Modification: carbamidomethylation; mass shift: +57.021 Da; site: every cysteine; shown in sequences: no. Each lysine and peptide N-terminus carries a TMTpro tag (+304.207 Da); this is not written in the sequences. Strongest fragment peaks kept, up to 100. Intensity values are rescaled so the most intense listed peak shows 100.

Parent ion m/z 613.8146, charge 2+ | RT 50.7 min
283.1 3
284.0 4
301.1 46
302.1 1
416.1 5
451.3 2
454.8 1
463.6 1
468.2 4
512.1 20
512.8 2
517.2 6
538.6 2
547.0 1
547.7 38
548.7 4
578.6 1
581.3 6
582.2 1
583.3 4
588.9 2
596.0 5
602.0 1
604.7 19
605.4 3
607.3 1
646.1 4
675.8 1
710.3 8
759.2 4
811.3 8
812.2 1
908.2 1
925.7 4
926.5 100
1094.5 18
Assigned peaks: 926.5 b5 | 301.1 y3 | 604.7 prec-H2O^2 | 1094.5 b7 | 710.3 b3 | 811.3 b4 | 581.3 b2 | 517.2 y5 | 416.1 y4 | 759.2 y7 | 284.0 y3-NH3 | 646.1 y6 | 468.2 b1 | 283.1 y3-H2O | 582.2 b2 isotope | 812.2 b4 isotope
Candidate peptides:
* YIETDPAN	0.99
Mods: only the fixed ones
Backbone bonds with an ion: 6 of 7
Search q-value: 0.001
Measured neutral mass: 1225.615 Da
Stretches of unproven order: P6-A7

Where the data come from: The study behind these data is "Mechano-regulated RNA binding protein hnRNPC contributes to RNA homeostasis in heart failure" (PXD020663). The sample was prepared from Homo sapiens. The protease here was trypsin. Fragmentation: CID; instrument: Orbitrap Fusion Lumos. Fragment m/z values are accurate only to about 0.5.